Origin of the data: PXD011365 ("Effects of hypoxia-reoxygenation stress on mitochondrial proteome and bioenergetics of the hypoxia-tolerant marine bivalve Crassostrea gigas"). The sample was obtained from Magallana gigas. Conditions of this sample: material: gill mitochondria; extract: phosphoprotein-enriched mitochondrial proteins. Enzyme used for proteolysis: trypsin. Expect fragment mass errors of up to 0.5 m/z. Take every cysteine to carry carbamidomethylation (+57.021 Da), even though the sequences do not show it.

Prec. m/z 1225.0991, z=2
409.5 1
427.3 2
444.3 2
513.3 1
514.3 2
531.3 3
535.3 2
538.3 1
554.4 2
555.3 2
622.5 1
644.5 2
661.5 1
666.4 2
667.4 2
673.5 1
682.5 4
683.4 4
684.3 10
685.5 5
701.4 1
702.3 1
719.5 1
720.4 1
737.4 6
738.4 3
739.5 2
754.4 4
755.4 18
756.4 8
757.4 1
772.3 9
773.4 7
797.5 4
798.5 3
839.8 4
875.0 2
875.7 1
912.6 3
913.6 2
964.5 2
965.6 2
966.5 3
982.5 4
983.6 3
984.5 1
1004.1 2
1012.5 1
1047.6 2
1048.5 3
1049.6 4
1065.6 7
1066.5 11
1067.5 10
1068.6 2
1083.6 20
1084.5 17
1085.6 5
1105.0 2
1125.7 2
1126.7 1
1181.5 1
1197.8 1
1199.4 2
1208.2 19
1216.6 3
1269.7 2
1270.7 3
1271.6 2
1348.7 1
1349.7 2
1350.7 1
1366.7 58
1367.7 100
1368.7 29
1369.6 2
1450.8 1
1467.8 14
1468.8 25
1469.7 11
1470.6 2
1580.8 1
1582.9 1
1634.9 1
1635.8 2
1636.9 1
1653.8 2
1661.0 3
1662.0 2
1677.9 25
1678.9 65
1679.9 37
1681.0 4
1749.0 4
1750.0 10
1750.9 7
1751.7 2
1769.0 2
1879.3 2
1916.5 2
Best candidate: QLSDQEAPLTPGSNVDDFFGIAK, 99%
PTMs: none | Elemental formula: C108H165N27O38 | Calculated monoisotopic mass: 2448.1809 Da | Mass error: +1.1 ppm | Share of listed intensity explained: 37% | Bond coverage: 8 of 22 | Protein: Nucleoside phosphorylase domain-containing protein (A0A8W8NJ18) | Observed mass: 2448.184 Da | Residues whose order the peaks leave open: Q1-E6, P8-L9, G12-V15, F18-K23
Annotation: b4-NH3 427.3, b5-NH3 555.3, y6 682.5, b6-NH3 684.3, b6-NH3 13C 685.5, b7-H2O 754.4, b7-NH3 755.4, b7-NH3 13C 756.4, b7 772.3, y7 797.5, y7 13C 798.5, y17 2+ 875.0, y8 912.6, y8 13C 913.6, b9 982.5, b10-H2O 1065.6, b10-NH3 1066.5, b10-NH3 13C 1067.5, b10 1083.6, b10 13C 1084.5, y12 1269.7, y13-NH3 1349.7, y13-NH3 13C 1350.7, y13 1366.7, y14 1467.8, y16-NH3 1661.0, y16-NH3 13C 1662.0, y16 1677.9, y17 1749.0